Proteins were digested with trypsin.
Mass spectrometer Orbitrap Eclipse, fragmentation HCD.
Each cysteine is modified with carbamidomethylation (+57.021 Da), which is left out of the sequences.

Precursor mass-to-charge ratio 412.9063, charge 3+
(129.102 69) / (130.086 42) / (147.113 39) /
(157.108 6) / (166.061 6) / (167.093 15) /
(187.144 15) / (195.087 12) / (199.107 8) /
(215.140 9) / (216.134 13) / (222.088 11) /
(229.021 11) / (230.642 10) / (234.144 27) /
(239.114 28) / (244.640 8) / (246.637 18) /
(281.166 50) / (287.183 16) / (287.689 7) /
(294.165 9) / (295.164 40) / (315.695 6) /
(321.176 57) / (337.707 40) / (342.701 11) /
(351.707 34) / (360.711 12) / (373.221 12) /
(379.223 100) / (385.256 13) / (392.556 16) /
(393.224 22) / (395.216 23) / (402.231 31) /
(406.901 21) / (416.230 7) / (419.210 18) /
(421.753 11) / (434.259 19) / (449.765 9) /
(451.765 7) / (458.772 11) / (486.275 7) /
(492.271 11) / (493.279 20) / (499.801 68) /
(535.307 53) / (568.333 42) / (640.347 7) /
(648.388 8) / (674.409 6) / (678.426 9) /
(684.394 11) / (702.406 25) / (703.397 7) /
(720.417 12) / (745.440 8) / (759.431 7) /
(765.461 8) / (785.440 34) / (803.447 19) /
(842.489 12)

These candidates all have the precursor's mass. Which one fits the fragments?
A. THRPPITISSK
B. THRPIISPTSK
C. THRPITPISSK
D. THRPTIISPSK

A

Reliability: confident
Assigned peaks: 147.113 [y1]; 234.144 [y2]; 321.176 [y3]; 434.259 [y4]; 535.307 [y5]; 648.388 [y6]; 745.440 [y7]; 373.221 [y7++]; 842.489 [y8]; 421.753 [y8++]; 499.801 [y9++]; 568.333 [y10++]; 379.223 [y10+++]; 239.114 [b2]; 395.216 [b3]; 492.271 [b4]; 246.637 [b4++]; 295.164 [b5++]; 702.406 [b6]; 351.707 [b6++]; 803.447 [b7]; 402.231 [b7++]; 458.772 [b8++]; 129.102 [y1-H2O]; 130.086 [y1-NH3]; 216.134 [y2-H2O]; 315.695 [y6-H2O++]; 684.394 [b6-H2O]; 342.701 [b6-H2O++]; 785.440 [b7-H2O]; 393.224 [b7-H2O++]; 449.765 [b8-H2O++]; 493.279 [b9-H2O++]; 674.409 [a6]; 406.901 [precursor-H2O+++]; 187.144 [int IT-CO]; 215.140 [int IT]; 294.165 [int HR]